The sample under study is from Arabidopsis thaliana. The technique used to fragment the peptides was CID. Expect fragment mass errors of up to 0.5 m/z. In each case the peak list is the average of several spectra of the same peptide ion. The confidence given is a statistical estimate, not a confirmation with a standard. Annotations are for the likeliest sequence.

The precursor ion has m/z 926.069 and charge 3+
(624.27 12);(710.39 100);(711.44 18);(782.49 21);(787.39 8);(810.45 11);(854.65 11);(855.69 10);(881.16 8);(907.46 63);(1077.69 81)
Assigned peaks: 710.39 y13-H3PO4++ | 1077.69 b18++
Top hit: (+28.03)-VIFDFSDDEYEDVISLAS(+79.97)PSS(+79.97)PK(+28.03)
Assignment confidence: long shot
Not ruled out: (+28.03)-VIFDFS(+79.97)DDEYEDVISLASPSS(+79.97)PK(+28.03) (long shot); (+28.03)-VIFDFSDDEY(+79.97)EDVISLASPSS(+79.97)PK(+28.03) (long shot); (+28.03)-VIFDFSDDEYEDVIS(+79.97)LASPSS(+79.97)PK(+28.03) (long shot)
Localization is not certain.